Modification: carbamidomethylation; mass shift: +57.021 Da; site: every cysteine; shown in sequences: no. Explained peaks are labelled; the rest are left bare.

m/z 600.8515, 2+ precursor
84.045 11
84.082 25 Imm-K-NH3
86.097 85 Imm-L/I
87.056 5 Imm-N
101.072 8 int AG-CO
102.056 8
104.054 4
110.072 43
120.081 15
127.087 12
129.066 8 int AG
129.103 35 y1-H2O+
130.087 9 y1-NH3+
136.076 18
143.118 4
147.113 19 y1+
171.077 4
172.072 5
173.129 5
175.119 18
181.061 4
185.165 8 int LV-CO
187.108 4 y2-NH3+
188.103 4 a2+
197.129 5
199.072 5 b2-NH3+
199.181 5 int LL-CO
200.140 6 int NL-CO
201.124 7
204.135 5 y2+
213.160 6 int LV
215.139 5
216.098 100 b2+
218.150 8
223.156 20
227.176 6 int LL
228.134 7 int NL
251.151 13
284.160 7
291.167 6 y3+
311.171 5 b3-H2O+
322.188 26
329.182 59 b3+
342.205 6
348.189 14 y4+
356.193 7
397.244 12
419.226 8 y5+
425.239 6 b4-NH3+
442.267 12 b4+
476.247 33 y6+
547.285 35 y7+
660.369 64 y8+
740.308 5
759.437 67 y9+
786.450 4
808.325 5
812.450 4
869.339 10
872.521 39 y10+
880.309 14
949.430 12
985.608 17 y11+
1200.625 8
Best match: TNLLVLAGAGSGK
Posterior probability: 99%
Modifications: none
Molecular formula: C52H93N15O17
Calculated mass: 1199.6874 Da
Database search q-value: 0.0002
Measured neutral mass: 1199.688 Da
Residues the ladder does not order: T1-N2

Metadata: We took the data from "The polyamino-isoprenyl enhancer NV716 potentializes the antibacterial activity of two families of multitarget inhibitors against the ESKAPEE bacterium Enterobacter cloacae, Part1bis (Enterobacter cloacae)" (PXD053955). Sample origin: Enterobacter cloacae. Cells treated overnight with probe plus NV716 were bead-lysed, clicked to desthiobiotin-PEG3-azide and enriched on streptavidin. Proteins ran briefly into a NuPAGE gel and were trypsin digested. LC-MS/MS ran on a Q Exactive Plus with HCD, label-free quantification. The protein sample was treated with trypsin for digestion. Instrument = Q Exactive Plus. Charge deconvolution was applied to those fragments whose charge was readable.